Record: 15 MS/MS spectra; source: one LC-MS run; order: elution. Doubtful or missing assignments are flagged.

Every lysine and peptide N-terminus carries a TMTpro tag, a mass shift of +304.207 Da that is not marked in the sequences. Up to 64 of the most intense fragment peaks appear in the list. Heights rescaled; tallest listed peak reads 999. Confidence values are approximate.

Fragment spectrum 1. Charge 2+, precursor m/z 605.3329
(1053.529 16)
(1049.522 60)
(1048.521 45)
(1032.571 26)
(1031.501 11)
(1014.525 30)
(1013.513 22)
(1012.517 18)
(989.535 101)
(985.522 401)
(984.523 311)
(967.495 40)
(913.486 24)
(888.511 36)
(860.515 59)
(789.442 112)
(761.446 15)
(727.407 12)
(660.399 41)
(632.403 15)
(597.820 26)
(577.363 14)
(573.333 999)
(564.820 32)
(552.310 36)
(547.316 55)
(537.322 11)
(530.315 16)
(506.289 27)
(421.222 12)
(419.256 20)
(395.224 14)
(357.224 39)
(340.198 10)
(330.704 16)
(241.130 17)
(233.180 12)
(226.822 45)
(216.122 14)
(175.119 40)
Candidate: NQLEVM[+15.9949]R
Est. probability: 0.90
Mods: oxidation on M6
Cleavages seen: 6 of 6
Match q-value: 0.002
Neutral mass: 1208.651 Da
Ion assignments: 573.333 precursor-CH4SO^2; 789.442 b4; 860.515 a5; 547.316 b2; 660.399 b3; 175.119 y1; 357.224 y3-CH4SO; 888.511 b5; 419.256 b1; 632.403 a3; 761.446 a4; 421.222 y3; 727.407 y6-CH4SO

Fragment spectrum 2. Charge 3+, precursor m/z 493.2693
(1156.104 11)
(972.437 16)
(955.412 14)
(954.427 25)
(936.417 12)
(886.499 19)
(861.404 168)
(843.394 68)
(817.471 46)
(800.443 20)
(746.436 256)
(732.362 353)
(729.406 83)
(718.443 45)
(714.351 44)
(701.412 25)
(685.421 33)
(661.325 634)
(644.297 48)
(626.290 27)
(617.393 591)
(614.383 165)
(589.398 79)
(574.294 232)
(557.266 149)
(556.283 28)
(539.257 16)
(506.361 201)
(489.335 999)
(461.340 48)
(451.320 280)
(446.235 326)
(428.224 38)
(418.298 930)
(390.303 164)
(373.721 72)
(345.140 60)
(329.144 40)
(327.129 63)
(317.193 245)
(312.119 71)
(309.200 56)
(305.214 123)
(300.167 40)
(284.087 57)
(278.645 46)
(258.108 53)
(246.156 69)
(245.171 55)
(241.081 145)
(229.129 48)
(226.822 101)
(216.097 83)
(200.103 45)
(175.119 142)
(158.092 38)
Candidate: LAQEASQEAAR
Est. probability: 0.99
Mods: only the fixed ones
Cleavages seen: 10 of 10
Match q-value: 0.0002
Neutral mass: 1476.786 Da
Ion assignments: 489.335 b2; 418.298 b1; 661.325 y6; 617.393 b3; 732.362 y7; 446.235 y4; 746.436 b4; 317.193 y3; 574.294 y5; 861.404 y8; 390.303 a1; 557.266 y5-NH3; 175.119 y1; 305.214 tag ion; 216.097 int SQ; 729.406 b4-NH3; 589.398 a3; 246.156 y2; 843.394 y8-H2O; 327.129 int SQE-H2O; 345.140 int SQE; 258.108 int QE; 229.129 y2-NH3; 644.297 y6-NH3; 461.340 a2; 278.645 y5-H2O^2; 817.471 b5; 718.443 a4; 200.103 int AQ; 714.351 y7-H2O; 329.144 int AQE; 300.167 y3-NH3; 158.092 y1-NH3; 428.224 y4-H2O; 556.283 y5-H2O; 800.443 b5-NH3; 886.499 b6-H2O; 972.437 y9-NH3

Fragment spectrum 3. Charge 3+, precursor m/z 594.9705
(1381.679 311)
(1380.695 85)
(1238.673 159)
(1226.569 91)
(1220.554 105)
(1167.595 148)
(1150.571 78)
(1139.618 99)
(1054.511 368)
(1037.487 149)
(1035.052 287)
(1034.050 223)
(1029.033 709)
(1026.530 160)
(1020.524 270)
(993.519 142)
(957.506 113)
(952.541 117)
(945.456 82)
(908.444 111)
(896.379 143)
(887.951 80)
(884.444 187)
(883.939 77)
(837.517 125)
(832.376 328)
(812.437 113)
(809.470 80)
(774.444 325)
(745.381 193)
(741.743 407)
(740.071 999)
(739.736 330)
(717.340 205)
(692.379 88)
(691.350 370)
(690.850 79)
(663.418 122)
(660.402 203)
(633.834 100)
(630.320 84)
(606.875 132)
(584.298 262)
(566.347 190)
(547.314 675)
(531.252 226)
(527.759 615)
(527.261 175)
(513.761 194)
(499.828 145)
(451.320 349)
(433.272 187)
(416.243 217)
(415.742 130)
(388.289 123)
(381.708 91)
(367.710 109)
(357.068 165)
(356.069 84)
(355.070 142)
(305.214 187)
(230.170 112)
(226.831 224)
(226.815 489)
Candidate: QNLNIDSVSEM[+15.9949]RG
Est. probability: 0.90
Mods: oxidation on M11
Cleavages seen: 5 of 12
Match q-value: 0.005
Neutral mass: 1781.890 Da
Ion assignments: 547.314 b2; 832.376 y8-CH4SO; 774.444 b4; 531.252 y5-CH4SO; 660.402 b3; 305.214 tag ion; 433.272 b1; 896.379 y8; 630.320 y6-CH4SO

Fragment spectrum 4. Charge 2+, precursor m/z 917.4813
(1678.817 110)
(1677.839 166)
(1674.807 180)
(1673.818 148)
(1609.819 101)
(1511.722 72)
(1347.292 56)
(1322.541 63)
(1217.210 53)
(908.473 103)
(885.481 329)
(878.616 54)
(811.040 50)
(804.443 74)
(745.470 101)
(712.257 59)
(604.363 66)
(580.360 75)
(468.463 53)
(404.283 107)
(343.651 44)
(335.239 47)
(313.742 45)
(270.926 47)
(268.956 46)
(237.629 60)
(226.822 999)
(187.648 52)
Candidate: VAEAEM[+15.9949]ATMEK
Est. probability: 0.45
Competing matches: VAEAEMATM[+15.9949]EK (0.45)
Neutral mass: 1832.948 Da
Ion assignments for the leading candidate: 885.481 precursor-CH4SO^2; 404.283 b1; 908.473 precursor-H2O^2; 580.360 y2; 804.443 b5; 604.363 b3

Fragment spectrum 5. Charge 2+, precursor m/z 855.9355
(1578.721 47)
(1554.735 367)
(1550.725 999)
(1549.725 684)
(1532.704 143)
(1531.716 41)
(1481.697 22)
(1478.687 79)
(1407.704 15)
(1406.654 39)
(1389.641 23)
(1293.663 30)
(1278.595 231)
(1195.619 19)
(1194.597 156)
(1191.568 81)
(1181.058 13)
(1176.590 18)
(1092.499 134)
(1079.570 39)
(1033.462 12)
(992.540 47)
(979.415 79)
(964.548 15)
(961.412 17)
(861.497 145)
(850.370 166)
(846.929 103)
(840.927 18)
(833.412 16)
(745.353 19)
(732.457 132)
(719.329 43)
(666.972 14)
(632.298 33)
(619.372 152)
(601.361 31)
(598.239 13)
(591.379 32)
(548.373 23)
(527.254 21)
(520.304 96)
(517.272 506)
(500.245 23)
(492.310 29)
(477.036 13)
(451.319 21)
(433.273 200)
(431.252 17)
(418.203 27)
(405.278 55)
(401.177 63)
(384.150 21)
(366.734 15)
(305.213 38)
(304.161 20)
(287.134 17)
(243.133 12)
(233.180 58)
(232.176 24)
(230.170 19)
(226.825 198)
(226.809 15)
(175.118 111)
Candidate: QSVLEMSDVNER
Est. probability: 0.99
Mods: only the fixed ones
Cleavages seen: 11 of 11
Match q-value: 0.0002
Neutral mass: 1709.856 Da
Ion assignments: 517.272 y4; 1278.595 y11; 433.273 b1; 850.370 y7; 1194.597 b8; 619.372 b3; 861.497 b5; 1092.499 y9; 732.457 b4; 175.118 y1; 846.929 precursor-H2O^2; 520.304 b2; 1191.568 y10; 979.415 y8; 401.177 y3-NH3; 405.278 a1; 992.540 b6; 719.329 y6; 1079.570 b7; 305.213 tag ion; 632.298 y5; 591.379 a3; 601.361 b3-H2O; 1293.663 b9; 492.310 a2; 418.203 y3; 500.245 y4-NH3; 304.161 y2; 1176.590 b8-H2O; 287.134 y2-NH3; 1407.704 b10; 964.548 a6; 243.133 int LE

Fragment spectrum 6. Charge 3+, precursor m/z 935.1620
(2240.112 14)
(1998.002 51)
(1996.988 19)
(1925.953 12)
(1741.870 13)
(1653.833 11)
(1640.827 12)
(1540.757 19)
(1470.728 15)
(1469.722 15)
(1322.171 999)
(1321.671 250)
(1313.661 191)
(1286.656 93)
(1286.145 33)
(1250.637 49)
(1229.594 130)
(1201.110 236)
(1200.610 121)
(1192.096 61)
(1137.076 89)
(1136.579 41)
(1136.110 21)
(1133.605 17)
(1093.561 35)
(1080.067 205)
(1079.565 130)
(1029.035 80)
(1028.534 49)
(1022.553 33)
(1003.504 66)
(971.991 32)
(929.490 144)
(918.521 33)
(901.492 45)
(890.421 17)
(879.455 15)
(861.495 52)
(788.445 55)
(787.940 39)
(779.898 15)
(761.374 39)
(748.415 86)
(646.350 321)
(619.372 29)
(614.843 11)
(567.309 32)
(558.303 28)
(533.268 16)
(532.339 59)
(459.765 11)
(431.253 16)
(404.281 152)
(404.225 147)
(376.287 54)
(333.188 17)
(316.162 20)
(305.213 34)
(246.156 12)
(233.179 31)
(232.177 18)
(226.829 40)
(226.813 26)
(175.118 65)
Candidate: VQSELGQSLATRPELEDIEASAR
Est. probability: 0.99
Mods: only the fixed ones
Cleavages seen: 18 of 22
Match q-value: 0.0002
Neutral mass: 2802.464 Da
Ion assignments: 646.350 y6; 1080.067 b17^2 M+1; 404.281 b1; 404.225 y4; 929.490 precursor-NH3^3; 1079.565 b17^2; 1229.594 y11; 1137.076 y21^2 M+1; 748.415 b4; 1029.035 y19^2 M+1; 1003.504 y9; 175.118 y1; 532.339 b2; 788.445 b12^2 M+1; 376.287 a1; 861.495 b5; 1028.534 y19^2; 901.492 b6-NH3; 1136.579 y21^2; 761.374 y7; 787.940 b12^2; 305.213 tag ion; 918.521 b6; 971.991 y18^2; 619.372 b3; 1136.110 b18^2; 316.162 y3-NH3; 1540.757 y14-NH3; 333.188 y3; 890.421 y8; 1133.605 b8; 533.268 y5; 879.455 y16^2; 1470.728 y13-NH3 M+1; 1469.722 y13-NH3; 246.156 y2; 1925.953 y18-NH3; 1653.833 y15-NH3

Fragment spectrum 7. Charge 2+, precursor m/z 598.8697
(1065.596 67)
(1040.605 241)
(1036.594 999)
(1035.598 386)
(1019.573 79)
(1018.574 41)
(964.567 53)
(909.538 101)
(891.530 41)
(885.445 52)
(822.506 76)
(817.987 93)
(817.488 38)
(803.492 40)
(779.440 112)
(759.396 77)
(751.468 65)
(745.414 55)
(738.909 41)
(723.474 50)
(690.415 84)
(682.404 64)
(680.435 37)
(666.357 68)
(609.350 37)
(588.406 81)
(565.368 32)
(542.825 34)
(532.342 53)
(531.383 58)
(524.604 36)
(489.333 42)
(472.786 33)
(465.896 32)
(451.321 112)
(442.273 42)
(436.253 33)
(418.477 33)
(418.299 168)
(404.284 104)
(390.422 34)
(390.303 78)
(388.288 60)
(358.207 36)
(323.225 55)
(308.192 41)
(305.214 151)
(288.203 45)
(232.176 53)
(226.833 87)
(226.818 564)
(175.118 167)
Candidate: LLGYASLR
Est. probability: 0.99
Mods: only the fixed ones
Cleavages seen: 7 of 7
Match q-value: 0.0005
Neutral mass: 1195.725 Da
Ion assignments: 418.299 b1; 175.118 y1; 305.214 tag ion; 779.440 y7; 909.538 b6; 588.406 b3; 390.303 a1; 822.506 b5; 666.357 y6; 751.468 b4; 531.383 b2; 723.474 a4; 288.203 y2; 891.530 b6-H2O; 358.207 y3-NH3

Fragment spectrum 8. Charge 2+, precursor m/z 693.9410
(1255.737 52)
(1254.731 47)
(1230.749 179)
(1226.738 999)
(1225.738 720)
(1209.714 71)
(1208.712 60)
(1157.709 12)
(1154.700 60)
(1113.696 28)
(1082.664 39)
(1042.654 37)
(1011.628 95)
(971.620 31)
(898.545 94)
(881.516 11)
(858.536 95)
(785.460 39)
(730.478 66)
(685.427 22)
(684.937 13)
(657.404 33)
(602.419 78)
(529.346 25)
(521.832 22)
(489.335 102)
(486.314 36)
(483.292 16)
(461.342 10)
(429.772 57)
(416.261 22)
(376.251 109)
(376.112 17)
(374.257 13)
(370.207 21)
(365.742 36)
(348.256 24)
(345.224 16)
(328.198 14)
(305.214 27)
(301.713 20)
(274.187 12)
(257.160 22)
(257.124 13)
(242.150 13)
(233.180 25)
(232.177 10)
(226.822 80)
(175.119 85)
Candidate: AILQQIAAVR
Est. probability: 0.99
Mods: only the fixed ones
Cleavages seen: 9 of 9
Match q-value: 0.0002
Neutral mass: 1385.867 Da
Ion assignments: 376.251 b1; 489.335 b2; 858.536 b5; 1011.628 y9; 898.545 y8; 175.119 y1; 602.419 b3; 730.478 b4; 785.460 y7; 1042.654 b7; 657.404 y6; 971.620 b6; 1113.696 b8; 305.214 tag ion; 529.346 y5; 348.256 a1; 257.160 y2-NH3; 685.427 precursor-NH3^2; 416.261 y4; 370.207 int LQQ; 345.224 y3; 483.292 int ILQQ; 328.198 y3-NH3; 242.150 int AAV; 684.937 precursor-H2O^2; 274.187 y2; 881.516 y8-NH3; 461.342 a2

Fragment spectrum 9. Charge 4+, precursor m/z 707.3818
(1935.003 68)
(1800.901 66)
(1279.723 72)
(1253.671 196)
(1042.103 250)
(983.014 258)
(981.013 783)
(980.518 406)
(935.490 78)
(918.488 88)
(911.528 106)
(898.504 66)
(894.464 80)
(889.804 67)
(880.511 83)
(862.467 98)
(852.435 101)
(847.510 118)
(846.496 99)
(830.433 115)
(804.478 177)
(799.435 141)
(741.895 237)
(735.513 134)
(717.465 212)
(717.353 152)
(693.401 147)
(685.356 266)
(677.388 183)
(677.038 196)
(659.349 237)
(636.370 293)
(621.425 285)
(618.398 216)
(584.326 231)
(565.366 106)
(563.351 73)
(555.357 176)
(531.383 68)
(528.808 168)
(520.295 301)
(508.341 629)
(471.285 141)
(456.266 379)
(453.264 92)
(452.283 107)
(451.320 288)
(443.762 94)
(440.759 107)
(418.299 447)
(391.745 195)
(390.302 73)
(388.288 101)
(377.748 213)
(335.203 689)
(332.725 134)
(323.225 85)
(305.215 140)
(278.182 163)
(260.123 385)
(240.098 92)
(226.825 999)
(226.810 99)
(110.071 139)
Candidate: LHNIEQQLLSM[+15.9949]FGDTDGKR
Est. probability: 0.99
Mods: oxidation on M11
Cleavages seen: 10 of 18
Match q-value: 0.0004
Neutral mass: 2825.498 Da
Ion assignments: 335.203 b3^2; 418.299 b1; 456.266 b5^2; 520.295 b6^2; 685.356 y10-CH4SO^2; 584.326 b7^2; 391.745 b4^2; 555.357 b2; 278.182 b2^2; 717.353 y10^2; 305.215 tag ion; 110.071 immonium H; 332.725 y3^2; 830.433 y12^2; 440.759 y5^2; 911.528 b5; 862.467 y13-CH4SO^2; 880.511 y5; 894.464 y13^2; 390.302 a1

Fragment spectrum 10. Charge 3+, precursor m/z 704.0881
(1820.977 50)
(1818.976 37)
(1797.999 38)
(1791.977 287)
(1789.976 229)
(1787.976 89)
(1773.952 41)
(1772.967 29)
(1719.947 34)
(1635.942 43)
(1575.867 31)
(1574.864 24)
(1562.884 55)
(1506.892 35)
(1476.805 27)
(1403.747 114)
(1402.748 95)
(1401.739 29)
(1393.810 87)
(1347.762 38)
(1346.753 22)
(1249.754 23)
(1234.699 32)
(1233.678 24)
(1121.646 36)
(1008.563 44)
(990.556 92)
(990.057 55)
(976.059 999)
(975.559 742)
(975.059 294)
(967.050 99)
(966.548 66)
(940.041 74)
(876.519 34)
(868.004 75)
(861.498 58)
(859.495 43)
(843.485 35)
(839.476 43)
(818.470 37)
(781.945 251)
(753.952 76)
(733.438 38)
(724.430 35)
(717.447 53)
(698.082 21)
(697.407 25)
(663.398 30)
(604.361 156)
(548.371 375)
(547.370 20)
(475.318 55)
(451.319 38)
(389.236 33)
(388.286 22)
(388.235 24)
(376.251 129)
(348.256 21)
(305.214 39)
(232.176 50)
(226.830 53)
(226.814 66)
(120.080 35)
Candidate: AVEIGSFLLGRDPK
Est. probability: 0.99
Mods: only the fixed ones
Cleavages seen: 11 of 13
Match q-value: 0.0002
Neutral mass: 2109.242 Da
Ion assignments: 548.371 y2; 781.945 b12^2; 604.361 b3; 376.251 b1; 990.556 b7-H2O; 1393.810 y10; 753.952 y11^2; 868.004 y13^2; 861.498 b6; 1562.884 b12; 475.318 b2; 717.447 b4; 1008.563 b7; 1635.942 y12; 859.495 y5-NH3; 305.214 tag ion; 451.319 y1; 818.470 y12^2; 1121.646 b8; 120.080 immonium F; 1506.892 y11; 843.485 b6-H2O; 724.430 b11^2; 876.519 y5; 663.398 y3; 697.407 y10^2; 1249.754 y8; 348.256 a1; 698.082 precursor-H2O^3

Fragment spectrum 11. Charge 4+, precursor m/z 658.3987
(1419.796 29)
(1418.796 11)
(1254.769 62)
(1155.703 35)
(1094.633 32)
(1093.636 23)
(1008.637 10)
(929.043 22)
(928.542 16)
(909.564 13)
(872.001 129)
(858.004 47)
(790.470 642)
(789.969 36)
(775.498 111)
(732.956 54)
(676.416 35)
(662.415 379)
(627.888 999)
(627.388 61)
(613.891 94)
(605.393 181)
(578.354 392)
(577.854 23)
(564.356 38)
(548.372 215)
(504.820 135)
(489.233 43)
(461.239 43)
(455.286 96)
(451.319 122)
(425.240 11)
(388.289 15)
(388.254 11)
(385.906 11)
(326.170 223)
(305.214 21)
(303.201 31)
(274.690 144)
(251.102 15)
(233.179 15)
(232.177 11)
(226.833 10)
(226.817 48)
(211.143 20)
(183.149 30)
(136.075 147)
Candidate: GKDVFVPIDYIIGGPK
Est. probability: 0.99
Mods: only the fixed ones
Cleavages seen: 13 of 15
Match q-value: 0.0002
Neutral mass: 2629.566 Da
Ion assignments: 627.888 b6^2; 790.470 b9^2; 578.354 b5^2; 662.415 y4; 326.170 int PID; 548.372 y2; 605.393 y3; 136.075 immonium Y; 274.690 y2^2; 504.820 b4^2; 872.001 b10^2; 451.319 y1; 775.498 y5; 455.286 b3^2; 1254.769 b6; 732.956 b8^2; 489.233 int PIDY; 461.239 int DVFV; 1155.703 b5; 676.416 b7^2; 303.201 y3^2; 183.149 int PI-CO; 929.043 b11^2 M+1; 305.214 tag ion; 211.143 int PI; 928.542 b11^2; 909.564 b3; 425.240 int VPID; 388.254 y5^2; 1008.637 b4

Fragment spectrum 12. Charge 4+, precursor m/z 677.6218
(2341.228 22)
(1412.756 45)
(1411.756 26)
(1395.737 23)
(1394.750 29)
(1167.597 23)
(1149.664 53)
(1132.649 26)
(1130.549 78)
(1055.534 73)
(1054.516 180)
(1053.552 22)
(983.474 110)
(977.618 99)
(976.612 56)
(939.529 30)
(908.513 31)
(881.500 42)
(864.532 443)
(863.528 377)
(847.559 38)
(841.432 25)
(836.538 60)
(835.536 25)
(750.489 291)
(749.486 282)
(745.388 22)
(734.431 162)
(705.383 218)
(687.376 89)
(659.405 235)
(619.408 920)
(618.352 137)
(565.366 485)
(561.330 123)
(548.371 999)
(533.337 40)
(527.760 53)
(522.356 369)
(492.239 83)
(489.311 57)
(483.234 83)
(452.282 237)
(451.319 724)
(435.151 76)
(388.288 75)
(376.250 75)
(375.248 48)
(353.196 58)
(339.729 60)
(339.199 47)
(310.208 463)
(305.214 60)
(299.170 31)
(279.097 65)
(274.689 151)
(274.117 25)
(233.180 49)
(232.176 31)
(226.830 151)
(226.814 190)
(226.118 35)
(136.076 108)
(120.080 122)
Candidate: AGQGSYDALGAGMYTLLSVPK
Est. probability: 0.99
Mods: only the fixed ones
Cleavages seen: 10 of 20
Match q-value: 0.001
Neutral mass: 2706.458 Da
Ion assignments: 548.371 y2; 451.319 y1; 705.383 b5; 1054.516 b8; 274.689 y2^2; 618.352 b4; 561.330 b3; 983.474 b7; 136.076 immonium Y; 687.376 b5-H2O; 376.250 b1; 305.214 tag ion; 533.337 a3; 847.559 y5; 299.170 int LGAG; 1167.597 b9

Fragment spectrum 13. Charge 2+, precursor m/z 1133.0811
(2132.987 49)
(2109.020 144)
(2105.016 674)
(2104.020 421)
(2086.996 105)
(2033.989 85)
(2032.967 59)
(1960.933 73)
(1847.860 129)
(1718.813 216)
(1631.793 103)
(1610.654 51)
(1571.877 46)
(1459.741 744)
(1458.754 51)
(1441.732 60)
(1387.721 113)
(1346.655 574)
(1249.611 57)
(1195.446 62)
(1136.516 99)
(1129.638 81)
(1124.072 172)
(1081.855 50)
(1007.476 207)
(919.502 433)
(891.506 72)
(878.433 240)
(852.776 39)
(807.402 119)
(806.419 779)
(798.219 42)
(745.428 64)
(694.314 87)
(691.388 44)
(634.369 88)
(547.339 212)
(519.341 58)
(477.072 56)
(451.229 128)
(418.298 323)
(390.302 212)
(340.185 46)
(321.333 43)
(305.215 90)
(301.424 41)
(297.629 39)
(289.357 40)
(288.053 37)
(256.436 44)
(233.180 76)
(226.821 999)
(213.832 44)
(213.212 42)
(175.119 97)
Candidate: LESGDLPLEEALNEFER
Est. probability: 0.99
Mods: only the fixed ones
Cleavages seen: 14 of 16
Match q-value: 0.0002
Neutral mass: 2264.148 Da
Ion assignments: 806.419 b5; 1459.741 y12; 1346.655 y11; 919.502 b6; 418.298 b1; 878.433 y7; 1718.813 y15; 390.302 a1; 547.339 b2; 1007.476 y8; 1124.072 precursor-H2O^2; 1847.860 y16; 451.229 y3; 807.402 y6; 1387.721 b10; 1631.793 y14; 1136.516 y9; 175.119 y1; 305.215 tag ion; 634.369 b3; 694.314 y5; 1129.638 b8; 891.506 a6; 1441.732 y12-H2O; 519.341 a2; 1249.611 y10; 1458.754 b11; 340.185 int PLE; 691.388 b4

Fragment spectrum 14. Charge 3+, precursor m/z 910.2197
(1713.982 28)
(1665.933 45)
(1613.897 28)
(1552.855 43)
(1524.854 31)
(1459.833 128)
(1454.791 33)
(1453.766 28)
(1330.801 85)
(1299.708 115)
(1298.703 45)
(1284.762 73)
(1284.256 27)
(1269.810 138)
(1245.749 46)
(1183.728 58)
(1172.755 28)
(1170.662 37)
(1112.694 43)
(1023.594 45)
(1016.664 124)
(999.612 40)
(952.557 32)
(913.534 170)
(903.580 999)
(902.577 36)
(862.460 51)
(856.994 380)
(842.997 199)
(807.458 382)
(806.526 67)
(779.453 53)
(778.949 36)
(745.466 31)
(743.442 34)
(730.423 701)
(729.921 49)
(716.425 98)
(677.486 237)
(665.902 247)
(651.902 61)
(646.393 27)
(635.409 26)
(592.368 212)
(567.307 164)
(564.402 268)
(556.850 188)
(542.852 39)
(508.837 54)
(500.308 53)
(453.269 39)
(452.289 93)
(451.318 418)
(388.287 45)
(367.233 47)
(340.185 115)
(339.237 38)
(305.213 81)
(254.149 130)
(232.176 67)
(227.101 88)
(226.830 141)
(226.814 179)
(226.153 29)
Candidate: FDKLAFEPGVIPELLK
Est. probability: 0.99
Mods: only the fixed ones
Cleavages seen: 14 of 15
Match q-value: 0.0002
Neutral mass: 2727.637 Da
Ion assignments: 903.580 y5; 730.423 b7^2; 451.318 y1; 807.458 b9^2; 856.994 b10^2; 564.402 y2; 665.902 b6^2; 677.486 y3; 592.368 b5^2; 556.850 b4^2; 913.534 b11^2; 567.307 b2; 1269.810 y9; 254.149 int PGV; 1459.833 b7; 1016.664 y6; 340.185 int IPE; 227.101 int EP; 1330.801 b6; 305.213 tag ion; 806.526 y4; 1183.728 b5; 508.837 y6^2; 779.453 b8^2 M+1; 500.308 b3^2; 367.233 int PGVI; 1112.694 b4; 999.612 b3; 453.269 int IPEL; 778.949 b8^2; 1172.755 y8; 635.409 y9^2

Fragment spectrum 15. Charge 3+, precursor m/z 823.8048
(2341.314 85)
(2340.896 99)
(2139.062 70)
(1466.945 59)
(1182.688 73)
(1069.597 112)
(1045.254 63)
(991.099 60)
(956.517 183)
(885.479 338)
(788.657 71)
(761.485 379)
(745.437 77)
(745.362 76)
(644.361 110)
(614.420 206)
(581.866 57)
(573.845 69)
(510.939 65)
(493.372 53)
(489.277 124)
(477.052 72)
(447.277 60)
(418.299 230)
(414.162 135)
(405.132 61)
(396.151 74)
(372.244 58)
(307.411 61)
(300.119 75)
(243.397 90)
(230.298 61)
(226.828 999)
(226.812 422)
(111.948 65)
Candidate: IPVFPDSNLLLAPAIDTVNR
Est. probability: 0.90
Mods: only the fixed ones
Cleavages seen: 8 of 19
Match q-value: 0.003
Neutral mass: 2468.393 Da
Ion assignments: 761.485 b4; 885.479 y8; 418.299 b1; 614.420 b3; 956.517 y9; 414.162 int PDSN; 489.277 y4; 1069.597 y10; 300.119 int PDS; 1182.688 y11

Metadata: The protease here was trypsin. Which instrument? Orbitrap Fusion Lumos.